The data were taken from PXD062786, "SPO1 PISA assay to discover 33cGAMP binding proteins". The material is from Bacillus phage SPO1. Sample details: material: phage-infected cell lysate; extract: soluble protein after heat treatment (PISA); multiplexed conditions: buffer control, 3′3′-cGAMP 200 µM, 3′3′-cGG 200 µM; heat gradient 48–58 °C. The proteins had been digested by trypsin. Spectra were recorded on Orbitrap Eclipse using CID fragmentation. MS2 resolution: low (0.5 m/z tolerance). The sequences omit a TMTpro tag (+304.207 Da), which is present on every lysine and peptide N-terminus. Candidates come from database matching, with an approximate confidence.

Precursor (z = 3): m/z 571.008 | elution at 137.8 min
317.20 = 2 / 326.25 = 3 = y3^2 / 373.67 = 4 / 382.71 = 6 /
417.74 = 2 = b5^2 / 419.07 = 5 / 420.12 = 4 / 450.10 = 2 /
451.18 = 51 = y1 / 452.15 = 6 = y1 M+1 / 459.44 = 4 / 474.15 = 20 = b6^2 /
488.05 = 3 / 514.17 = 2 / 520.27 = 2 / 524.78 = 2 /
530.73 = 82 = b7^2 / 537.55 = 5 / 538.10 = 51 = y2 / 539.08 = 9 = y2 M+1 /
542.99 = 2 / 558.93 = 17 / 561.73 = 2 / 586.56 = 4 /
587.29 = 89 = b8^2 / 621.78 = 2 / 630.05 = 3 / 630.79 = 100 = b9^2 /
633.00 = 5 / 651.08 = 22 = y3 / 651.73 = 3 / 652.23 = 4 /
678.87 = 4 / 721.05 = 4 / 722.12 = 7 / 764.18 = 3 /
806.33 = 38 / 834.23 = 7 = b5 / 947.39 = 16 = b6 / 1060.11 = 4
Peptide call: VEDDALILSK 0.95
PTMs: only the fixed ones; Molecular formula: C64[13C]14H133N13[15N]4O24; Monoisotopic mass: 1710.0060 Da; Intensity explained: 76%; Observed mass: 1710.002 Da